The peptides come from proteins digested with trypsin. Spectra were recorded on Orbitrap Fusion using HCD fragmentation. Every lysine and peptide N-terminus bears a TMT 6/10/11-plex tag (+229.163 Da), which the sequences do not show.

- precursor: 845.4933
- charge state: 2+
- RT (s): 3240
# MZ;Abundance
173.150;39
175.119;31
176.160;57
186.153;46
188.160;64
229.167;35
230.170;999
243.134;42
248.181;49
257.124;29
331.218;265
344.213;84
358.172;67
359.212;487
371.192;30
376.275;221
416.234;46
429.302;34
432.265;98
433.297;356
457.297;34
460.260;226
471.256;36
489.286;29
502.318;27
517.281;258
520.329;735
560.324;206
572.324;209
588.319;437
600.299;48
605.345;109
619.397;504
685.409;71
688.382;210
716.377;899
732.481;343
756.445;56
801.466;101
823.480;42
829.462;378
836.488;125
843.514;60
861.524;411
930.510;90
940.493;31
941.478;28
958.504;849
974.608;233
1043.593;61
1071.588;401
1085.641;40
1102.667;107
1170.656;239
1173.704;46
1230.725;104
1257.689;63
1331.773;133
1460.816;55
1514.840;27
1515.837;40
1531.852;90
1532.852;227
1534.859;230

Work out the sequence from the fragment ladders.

The precursor appears at m/z 845.4933 with charge 2+; its neutral mass is 1688.972 Da.

y ions: C-terminus first, starting mass water plus a proton (19.018):
y1 376.275: +357.257 = K(+229.16)
y2 433.297: +57.022 = G
y3 520.329: +87.032 = S
y4 619.397: +99.068 = V
y5 732.481: +113.084 = L/I
y6 861.524: +129.043 = E
y7 974.608: +113.084 = L/I
y8 1102.667: +128.059 = Q
y9 1173.704: +71.037 = A
y10 1230.725: +57.021 = G
y11 1331.773: +101.048 = T
End of the y ladder to MH+: 358.21 = E with the terminal +229.16

b series, read from the N-terminus, starting from a proton (1.007):
b1 359.212: +358.205 = E with the terminal +229.16
b2 460.260: +101.048 = T
b3 517.281: +57.021 = G
b4 588.319: +71.038 = A
b5 716.377: +128.058 = Q
b6 829.462: +113.085 = L/I
b7 958.504: +129.042 = E
b8 1071.588: +113.084 = L/I
b9 1170.656: +99.068 = V
b10 1257.689: +87.033 = S
From the last b ion up to MH+ less water: 414.28 = possibly G + K(+229.16)

The matched peptide is ETGAQIEIVSGK, calculated mass 1688.971 Da. The steps do not tell L from I, so the letters chosen there are not shown by the ladders.

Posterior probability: 99%
Fragment ions:
y1 376.275
y2 433.297
y3 520.329
y4 619.397
y5 732.481
y6 861.524
y7 974.608
y8 1102.667
y9 1173.704
y10 1230.725
y11 1331.773
b1 359.212
b2 460.260
b3 517.281
b4 588.319
b5 716.377
b6 829.462
b7 958.504
b8 1071.588
b9 1170.656
b10 1257.689
y3-18 502.318
y6-18 843.514
y8-17 1085.641
b7-18 940.493
b7-17 941.478
a1 331.218
a2 432.265
a3 489.286
a4 560.324
a5 688.382
a6 801.466
a7 930.510
a8 1043.593
p-18^2+ 836.488
int IE 243.134
int GAQ 257.124
int TGAQ 358.172
int QIE 371.192
whole tag 230.170